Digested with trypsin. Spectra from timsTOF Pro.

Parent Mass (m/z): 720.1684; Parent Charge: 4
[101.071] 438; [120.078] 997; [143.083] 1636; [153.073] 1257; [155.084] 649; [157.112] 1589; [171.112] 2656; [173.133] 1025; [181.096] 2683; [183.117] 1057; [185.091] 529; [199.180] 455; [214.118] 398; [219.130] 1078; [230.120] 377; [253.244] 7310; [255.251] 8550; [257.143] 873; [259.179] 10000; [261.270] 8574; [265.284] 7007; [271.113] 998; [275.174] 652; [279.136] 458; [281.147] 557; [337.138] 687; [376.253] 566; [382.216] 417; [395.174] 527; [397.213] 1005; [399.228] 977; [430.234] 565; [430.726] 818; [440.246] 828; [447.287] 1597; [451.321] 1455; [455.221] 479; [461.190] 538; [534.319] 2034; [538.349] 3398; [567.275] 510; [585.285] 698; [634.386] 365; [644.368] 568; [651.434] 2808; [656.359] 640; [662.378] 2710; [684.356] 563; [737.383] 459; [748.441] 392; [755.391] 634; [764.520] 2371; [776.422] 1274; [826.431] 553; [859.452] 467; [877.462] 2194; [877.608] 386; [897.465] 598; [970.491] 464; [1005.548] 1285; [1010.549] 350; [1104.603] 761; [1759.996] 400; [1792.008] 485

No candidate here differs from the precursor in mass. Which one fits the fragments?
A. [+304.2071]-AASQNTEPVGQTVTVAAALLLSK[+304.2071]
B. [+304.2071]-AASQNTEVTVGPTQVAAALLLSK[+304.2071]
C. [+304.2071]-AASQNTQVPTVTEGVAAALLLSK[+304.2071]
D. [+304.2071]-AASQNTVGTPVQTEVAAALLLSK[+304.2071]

(C)

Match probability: 99%
What each peak is: y(2) = 538.349; y(3) = 651.434; b(4) = 662.378; y(4) = 764.520; b(6) = 877.462; b(3) = 534.319; b(2) = 447.287; y(1) = 451.321; b(7) = 1005.548; b(5) = 776.422; b(8) = 1104.603; internal PTVTEG = 585.285; b(4)-H2O = 644.368; b(1) = 376.253; b(6)-H2O = 859.452; Imm-Q = 101.071; internal AAA = 214.118; y(5) = 877.608; a(4) = 634.386